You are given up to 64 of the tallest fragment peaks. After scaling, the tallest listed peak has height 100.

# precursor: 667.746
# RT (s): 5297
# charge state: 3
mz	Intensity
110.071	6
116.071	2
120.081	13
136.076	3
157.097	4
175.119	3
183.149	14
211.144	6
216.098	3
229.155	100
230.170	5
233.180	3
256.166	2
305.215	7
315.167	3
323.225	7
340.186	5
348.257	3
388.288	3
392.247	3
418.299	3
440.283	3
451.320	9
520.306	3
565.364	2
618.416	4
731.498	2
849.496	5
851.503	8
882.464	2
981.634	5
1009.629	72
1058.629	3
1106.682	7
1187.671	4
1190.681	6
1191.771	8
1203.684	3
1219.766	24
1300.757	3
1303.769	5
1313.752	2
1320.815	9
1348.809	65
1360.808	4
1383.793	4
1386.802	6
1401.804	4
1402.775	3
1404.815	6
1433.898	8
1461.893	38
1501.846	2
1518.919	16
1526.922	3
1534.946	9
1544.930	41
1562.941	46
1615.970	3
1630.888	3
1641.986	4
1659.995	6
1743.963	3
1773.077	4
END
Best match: [TMTpro]-SQGK[TMTpro]PIELTPLPL
Reliability: 0.99
Modifications: a TMTpro tag on the N-terminus and a TMTpro tag on K4
Monoisotopic mass: 2000.2167 Da
Bond coverage: 10 of 12
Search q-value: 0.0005
Protein's organism: Rattus norvegicus
Termini: one end was not made by the enzyme
Peak identities: 229.16 y_2, 392.25 b_1, 520.31 b_2, 1009.63 b_4, 1106.68 b_5, 1219.77 b_6, 1348.81 b_7, 1461.89 b_8, 1562.94 b_9, 1660.00 b_10, 1773.08 b_11, 211.14 y_2-H2O, 1544.93 b_9-H2O, 1641.99 b_10-H2O, 981.63 a_4, 1191.77 a_6, 1320.82 a_7, 1433.90 a_8, 1534.95 a_9, 340.19 PIE internal, 305.22 tag ion

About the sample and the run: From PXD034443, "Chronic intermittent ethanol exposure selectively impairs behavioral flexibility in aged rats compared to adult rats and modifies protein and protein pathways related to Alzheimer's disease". The sample analysed here came from Rattus norvegicus. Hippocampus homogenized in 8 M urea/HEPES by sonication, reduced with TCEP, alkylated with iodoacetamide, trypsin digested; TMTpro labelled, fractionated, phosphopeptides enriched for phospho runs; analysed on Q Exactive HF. Conditions of this sample: material: hippocampus; time: aged (70 weeks old at start); tmt mix: ethanol gavage and water gavage rats; fraction: 10. The protease here was trypsin. Note that the instrument was Q Exactive HF.